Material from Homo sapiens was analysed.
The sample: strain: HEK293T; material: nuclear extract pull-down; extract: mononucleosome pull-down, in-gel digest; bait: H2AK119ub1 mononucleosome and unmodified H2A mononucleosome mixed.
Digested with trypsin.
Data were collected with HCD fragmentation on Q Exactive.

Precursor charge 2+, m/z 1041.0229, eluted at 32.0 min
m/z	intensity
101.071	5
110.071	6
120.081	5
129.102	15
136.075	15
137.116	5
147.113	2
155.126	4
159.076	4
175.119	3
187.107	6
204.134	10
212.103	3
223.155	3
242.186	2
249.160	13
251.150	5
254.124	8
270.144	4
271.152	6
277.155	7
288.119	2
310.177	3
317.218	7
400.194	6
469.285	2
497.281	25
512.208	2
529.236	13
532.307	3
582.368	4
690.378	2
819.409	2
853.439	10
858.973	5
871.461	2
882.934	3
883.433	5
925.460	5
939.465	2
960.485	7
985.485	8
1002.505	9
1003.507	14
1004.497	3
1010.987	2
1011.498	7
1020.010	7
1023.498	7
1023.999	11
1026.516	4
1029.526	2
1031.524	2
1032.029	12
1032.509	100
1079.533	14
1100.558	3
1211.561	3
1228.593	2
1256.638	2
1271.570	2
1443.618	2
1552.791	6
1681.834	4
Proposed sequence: not identified